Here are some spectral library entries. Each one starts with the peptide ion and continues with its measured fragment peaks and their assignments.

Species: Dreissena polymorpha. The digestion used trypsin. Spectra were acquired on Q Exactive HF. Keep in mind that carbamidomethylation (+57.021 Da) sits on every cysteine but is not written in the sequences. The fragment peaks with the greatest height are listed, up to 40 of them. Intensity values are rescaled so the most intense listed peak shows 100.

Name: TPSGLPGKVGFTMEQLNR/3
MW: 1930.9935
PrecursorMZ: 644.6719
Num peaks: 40
136.076 42
147.113 19
157.134 20
159.092 24
170.060 27
171.113 44 a2
171.149 23
173.128 100
175.119 52 y1
186.123 22
195.088 21
199.107 30 b2
201.124 60
214.262 22
242.149 21
267.109 19
272.174 25
283.176 57 internal PGK
294.094 46
324.130 21
327.203 22
382.245 23 internal PGKV
401.191 21
429.187 28
558.231 30
583.263 30
627.253 55
627.391 31
659.351 27 y5
738.878 49 y13²⁺
790.394 23 y6
870.482 24
891.435 36 y7
1014.539 27
1038.510 20 y8
1080.621 39
1095.531 75 y9
1096.518 47
1151.600 20
1194.597 47 y10
Confidence: 99%

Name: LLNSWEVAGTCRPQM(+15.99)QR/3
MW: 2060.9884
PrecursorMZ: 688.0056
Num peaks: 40
159.092 33 immonium W
169.133 13
175.119 43 y1
199.181 100 a2
213.267 10
213.292 18
217.138 8
225.098 35
227.176 44 b2
249.160 21
316.130 8
318.144 8
388.160 29 internal NSW
543.271 14
567.323 13
575.263 14 y9²⁺
578.785 18 y10-CH4SO²⁺
610.785 21 y10²⁺
611.312 19
628.322 47 y11-CH4SO²⁺
660.321 32 y11²⁺
692.842 69 y12-CH4SO²⁺
724.839 53 y12²⁺
753.387 16
785.882 44 y13-CH4SO²⁺
802.422 38
817.396 27
817.880 26 y13²⁺
818.386 35 y13²⁺ iso1
829.400 47 y14-CH4SO²⁺
861.394 15 y14²⁺
877.414 8
877.904 29
886.422 89 y15-CH4SO²⁺
890.446 15
915.436 16
916.453 25
918.416 38 y15²⁺
943.457 16
1131.555 18
Confidence: 99%

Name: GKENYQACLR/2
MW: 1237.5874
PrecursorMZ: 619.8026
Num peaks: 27
110.072 6
129.102 100
133.043 30 immonium C(cam)
135.448 4
169.098 6 b2-NH3
175.119 22 y1
185.092 5
186.124 32 b2
213.217 24
249.090 15
276.166 5
297.155 7 b3-H2O
315.167 8 b3
422.184 5
448.234 7 y3
519.273 25 y4
575.234 6
611.284 7 precursor-NH3²⁺
630.305 6 y5-NH3
647.332 35 y5
810.395 23 y6
857.448 5
865.368 7
924.430 41 y7
962.408 31
1036.456 5 y8-NH3
1053.480 47 y8
Confidence: 99%

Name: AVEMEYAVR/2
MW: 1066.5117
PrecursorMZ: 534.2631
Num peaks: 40
84.045 12 immonium E-H2O
84.081 34
86.097 41
86.102 4
102.055 14 immonium E
104.053 5 immonium M
110.072 61
120.081 24
127.086 4
129.102 85
130.086 8
136.076 26 immonium Y
143.118 100 a2
147.113 13
158.092 4 y1-NH3
159.092 42
167.081 9
169.097 4
171.113 45 b2
175.119 34 y1
211.145 4
225.044 5
233.095 4
239.094 14
243.079 5
255.145 10
272.171 9
274.187 5 y2
298.155 17
300.155 4 b3
315.180 4
345.224 15 y3
508.287 26 y4
555.280 5
581.376 95
619.320 4 y5-H2O
637.335 23 y5
768.367 35 y6
879.401 5 y7-H2O
897.412 50 y7
Confidence: 99%

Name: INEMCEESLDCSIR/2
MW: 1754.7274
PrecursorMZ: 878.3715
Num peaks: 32
126.056 8
129.102 22
133.043 8 immonium C(cam)
136.076 9
138.055 28
175.120 28 y1
183.114 12
211.107 10 b2-NH3
226.082 11 internal NE-H2O
228.134 67 b2
242.148 7
244.093 42 internal NE
290.082 15 internal CE
340.150 13 b3-NH3
357.175 74 b3
375.133 12 internal NEM
375.232 11 y3
377.183 9
395.192 10
535.264 82 y4
650.295 26 y5
763.381 15 y6
799.395 13
850.410 79 y7
961.439 11 y8-H2O
979.454 64 y8
1090.491 11 y9-H2O
1108.496 53 y9
1268.528 100 y10
1399.557 39 y11
1528.611 30 y12
1654.612 9
Confidence: 99%

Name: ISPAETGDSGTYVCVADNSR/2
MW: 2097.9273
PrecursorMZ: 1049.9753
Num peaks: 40
169.097 63 internal PA
175.119 12 y1
186.076 12
204.086 32
213.359 16
256.130 23 internal SPA
270.145 10
298.140 91 internal PAE
376.194 81 y3
381.175 13
385.176 18
399.187 31 internal PAET
491.221 32 y4
562.258 85 y5
571.233 39 internal PAETGD
599.855 11
658.267 13
661.325 32 y6
798.326 15
804.327 14 y7-NH3
821.356 100 y7
920.425 57 y8
940.909 10 y18-H2O²⁺
941.413 19 y18-H2O²⁺ iso1
949.919 36 y18²⁺
950.903 17
979.400 10
1083.488 57 y9
1184.536 28 y10
1199.714 11
1241.562 69 y11
1328.589 98 y12
1443.605 25 y13
1500.642 76 y14
1583.667 10 y15-H2O
1584.672 11 y15-NH3
1601.685 79 y15
1712.715 10 y16-H2O
1730.737 29 y16
1801.752 13 y17
Confidence: 99%